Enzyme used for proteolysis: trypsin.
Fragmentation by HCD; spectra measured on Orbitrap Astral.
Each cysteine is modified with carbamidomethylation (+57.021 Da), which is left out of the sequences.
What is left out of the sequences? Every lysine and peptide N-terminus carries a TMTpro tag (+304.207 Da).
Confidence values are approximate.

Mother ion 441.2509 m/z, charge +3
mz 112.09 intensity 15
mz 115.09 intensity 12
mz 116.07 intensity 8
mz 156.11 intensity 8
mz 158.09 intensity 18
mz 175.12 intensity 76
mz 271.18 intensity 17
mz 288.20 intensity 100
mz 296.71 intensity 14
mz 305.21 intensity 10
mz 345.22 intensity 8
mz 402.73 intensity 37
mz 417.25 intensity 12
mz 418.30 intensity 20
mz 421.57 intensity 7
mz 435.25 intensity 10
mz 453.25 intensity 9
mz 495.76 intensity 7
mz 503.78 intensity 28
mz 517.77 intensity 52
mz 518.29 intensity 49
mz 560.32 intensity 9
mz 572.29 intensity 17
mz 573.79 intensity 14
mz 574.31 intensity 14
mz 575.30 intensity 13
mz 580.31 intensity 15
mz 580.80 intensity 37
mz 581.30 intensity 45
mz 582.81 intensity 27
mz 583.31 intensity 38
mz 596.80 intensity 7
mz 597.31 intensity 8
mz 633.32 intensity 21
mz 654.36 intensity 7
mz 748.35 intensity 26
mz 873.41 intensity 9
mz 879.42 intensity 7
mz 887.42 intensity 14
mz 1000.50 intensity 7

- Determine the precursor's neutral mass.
  From (m/z − 1.00728) × 3 we get 1320.731 Da.

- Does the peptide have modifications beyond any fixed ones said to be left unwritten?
  No, nothing to report.

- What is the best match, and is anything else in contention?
  LRDDTELR
ID confidence: high, 99%

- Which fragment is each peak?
  175.12 is y1, 288.20 is y2, 417.25 is y3, 518.29 is y4, 633.32 is y5, 748.35 is y6, 418.30 is b1, 345.22 is b3++, 402.73 is b4++, 453.25 is b5++, 517.77 is b6++, 574.31 is b7++, 158.09 is y1-NH3, 271.18 is y2-NH3, 887.42 is y7-NH3, 435.25 is parent-H2O+++, 112.09 is Imm-R-NH3, 305.21 is whole tag

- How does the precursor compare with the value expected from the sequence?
  From the calculated m/z, 441.2513, an error of -1.0 ppm follows.

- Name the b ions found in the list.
  b1, b3, b4, b5, b6 and b7.

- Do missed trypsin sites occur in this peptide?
  1 missed, following R2.

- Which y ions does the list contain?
  y1, y2, y3, y4, y5 and y6.